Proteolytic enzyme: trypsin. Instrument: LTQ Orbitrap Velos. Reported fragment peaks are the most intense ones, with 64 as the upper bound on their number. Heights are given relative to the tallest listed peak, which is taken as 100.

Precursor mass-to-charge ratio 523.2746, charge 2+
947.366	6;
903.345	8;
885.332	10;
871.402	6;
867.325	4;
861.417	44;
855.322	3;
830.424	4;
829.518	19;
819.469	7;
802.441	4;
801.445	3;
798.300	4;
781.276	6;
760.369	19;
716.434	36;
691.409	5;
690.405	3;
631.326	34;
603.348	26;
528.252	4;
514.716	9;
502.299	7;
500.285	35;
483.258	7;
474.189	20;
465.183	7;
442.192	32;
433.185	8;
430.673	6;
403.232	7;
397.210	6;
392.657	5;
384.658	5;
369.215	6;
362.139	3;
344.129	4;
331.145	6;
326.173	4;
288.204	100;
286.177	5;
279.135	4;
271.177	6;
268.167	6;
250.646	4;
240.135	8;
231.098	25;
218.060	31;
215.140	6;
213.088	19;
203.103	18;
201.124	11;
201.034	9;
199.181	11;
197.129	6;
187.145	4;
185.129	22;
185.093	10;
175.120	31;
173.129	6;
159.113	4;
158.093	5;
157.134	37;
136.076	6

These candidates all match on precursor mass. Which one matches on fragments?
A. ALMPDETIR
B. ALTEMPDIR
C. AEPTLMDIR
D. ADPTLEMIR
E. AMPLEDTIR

The answer is B. b and y ion matches: 5 for A, 10 for B, 3 for C, 2 for D and 2 for E.

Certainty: firm, 99%
Peak labels: y(1) at 175.120, y(2) at 288.204, y(3) at 403.232, y(4) at 500.285, y(4)^2 at 250.646, y(5) at 631.326, y(6) at 760.369, y(7) at 861.417, b(2) at 185.129, b(3) at 286.177, y(1)-NH3 at 158.093, y(2)-NH3 at 271.177, y(4)-NH3 at 483.258, b(3)-H2O at 268.167, b(4)-H2O at 397.210, b(5)-H2O at 528.252, a(2) at 157.134, internal PD-CO at 185.093, internal LT-CO at 187.145, internal LT-H2O at 197.129, internal TE-CO at 203.103, internal PD at 213.088, internal LT at 215.140, internal TE at 231.098, internal PDI at 326.173, internal MPD at 344.129, internal TEM at 362.139